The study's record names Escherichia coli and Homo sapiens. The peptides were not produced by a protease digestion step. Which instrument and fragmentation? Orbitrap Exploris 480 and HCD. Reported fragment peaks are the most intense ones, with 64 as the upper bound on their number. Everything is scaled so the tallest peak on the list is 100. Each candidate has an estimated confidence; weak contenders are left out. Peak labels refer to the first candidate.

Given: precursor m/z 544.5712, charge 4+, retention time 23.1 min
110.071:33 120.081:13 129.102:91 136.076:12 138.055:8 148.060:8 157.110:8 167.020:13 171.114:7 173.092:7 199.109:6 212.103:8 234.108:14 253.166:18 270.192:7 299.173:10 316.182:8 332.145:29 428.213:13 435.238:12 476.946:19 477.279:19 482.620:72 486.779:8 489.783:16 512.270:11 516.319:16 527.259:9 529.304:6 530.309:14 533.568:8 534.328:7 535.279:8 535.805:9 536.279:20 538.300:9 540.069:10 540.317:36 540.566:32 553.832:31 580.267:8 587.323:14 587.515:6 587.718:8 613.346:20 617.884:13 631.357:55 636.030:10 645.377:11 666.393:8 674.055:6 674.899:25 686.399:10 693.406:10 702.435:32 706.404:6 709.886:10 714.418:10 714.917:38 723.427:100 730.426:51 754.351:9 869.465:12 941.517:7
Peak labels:
489.783,y8++
553.832,y9++
617.884,y10++
674.899,y11++
723.427,y12++
482.620,y12+++
636.030,y16+++
270.192,b2
530.309,b4
631.357,b5
316.182,b5++
730.426,b6
941.517,b8
157.110,y1-H2O
666.393,y11-NH3++
714.418,y12-H2O++
714.917,y12-NH3++
253.166,b2-NH3
613.346,b5-H2O
702.435,a6
540.069,precursor-H2O++++
540.317,precursor-NH3++++
171.114,LG internal
212.103,PN internal
136.076,imm. Y
540.566,precursor-NH3++++ M+1
Rank 1: LRPYTVPNKKGTRLGRYR, probability 0.90
Modifications: none
Theoretical neutral mass: 2174.2549 Da
Error: +0.4 ppm
From protein: Proteasome subunit beta type-7 (PSMB7, Q99436)
Location: 229-246
Protein's organism: Homo sapiens